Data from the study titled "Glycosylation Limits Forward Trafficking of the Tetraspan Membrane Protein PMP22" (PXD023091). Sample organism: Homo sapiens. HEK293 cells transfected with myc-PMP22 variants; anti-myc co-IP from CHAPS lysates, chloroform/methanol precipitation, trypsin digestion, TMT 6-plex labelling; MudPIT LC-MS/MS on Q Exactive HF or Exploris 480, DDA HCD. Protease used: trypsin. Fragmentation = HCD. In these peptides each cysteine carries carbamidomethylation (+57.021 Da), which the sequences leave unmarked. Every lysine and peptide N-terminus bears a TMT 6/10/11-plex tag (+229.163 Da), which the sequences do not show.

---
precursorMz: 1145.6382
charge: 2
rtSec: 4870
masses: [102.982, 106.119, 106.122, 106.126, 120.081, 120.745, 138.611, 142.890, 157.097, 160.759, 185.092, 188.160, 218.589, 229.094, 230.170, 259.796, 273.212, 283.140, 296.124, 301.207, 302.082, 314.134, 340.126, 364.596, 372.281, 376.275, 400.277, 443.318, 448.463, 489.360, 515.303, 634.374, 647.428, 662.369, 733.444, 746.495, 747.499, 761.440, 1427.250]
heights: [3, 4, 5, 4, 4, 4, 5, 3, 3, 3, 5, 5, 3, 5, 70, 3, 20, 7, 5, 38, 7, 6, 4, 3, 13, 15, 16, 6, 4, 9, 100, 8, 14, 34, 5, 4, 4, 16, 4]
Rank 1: AVDFVPSEENNLVGTLK
Confidence in the match: high
PTMs: only the fixed ones; Theoretical neutral mass: 2289.2622 Da; Mass error: -0.2 ppm; Share of listed intensity explained: 83%; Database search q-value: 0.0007; Protein's organism: Homo sapiens; Precursor neutral mass: 2289.262 Da; Specificity: one end was not made by the enzyme
What each peak is: 376.275 = y1, 489.360 = y2, 647.428 = y4, 746.495 = y5, 301.207 = b1, 400.277 = b2, 515.303 = b3, 662.369 = b4, 761.440 = b5, 273.212 = a1, 372.281 = a2, 634.374 = a4, 733.444 = a5, 157.097 = int VG, 185.092 = int PS, 229.094 = int NN, 296.124 = int PSE-H2O, 314.134 = int PSE, 120.081 = immonium F, 230.170 = tag ion